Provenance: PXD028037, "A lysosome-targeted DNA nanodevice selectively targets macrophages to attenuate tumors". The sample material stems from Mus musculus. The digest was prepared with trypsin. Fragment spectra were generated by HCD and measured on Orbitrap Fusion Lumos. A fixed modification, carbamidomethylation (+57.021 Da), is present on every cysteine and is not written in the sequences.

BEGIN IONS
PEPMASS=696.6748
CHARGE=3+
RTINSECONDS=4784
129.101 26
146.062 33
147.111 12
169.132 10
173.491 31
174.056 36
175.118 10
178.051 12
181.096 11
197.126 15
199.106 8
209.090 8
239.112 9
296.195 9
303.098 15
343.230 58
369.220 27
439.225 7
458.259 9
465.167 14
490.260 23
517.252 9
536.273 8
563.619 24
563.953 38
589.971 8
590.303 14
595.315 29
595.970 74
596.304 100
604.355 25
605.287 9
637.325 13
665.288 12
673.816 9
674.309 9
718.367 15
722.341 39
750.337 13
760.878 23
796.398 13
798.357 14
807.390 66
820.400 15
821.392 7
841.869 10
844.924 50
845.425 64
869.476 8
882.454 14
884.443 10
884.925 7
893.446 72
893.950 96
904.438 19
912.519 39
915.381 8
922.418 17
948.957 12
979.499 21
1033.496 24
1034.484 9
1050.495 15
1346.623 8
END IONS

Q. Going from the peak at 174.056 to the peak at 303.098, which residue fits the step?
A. The residue mass of glutamate (E) is 129.043, which matches the gap of 129.042.

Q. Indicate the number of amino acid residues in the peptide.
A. Residues: 20.

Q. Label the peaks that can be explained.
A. {"147.111": "y1", "343.230": "y3", "458.259": "y4", "595.315": "y5", "807.390": "y7", "922.418": "y8", "760.878": "y15++", "796.398": "y16++", "844.924": "y17++", "563.619": "y17+++", "893.446": "y18++", "595.970": "y18+++", "174.056": "b1", "303.098": "b2", "129.101": "y1-H2O", "884.443": "y18-H2O++", "948.957": "y19-H2O++", "146.062": "a1", "439.225": "internal PAGAAA", "465.167": "internal DPDH", "563.953": "y17+++ M+1", "596.304": "y18+++ M+1", "845.425": "y17++ M+1", "893.950": "y18++ M+1"}

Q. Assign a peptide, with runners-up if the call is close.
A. (+42.01)-MEPPAGAAATVKDPDHDPVK (0.99)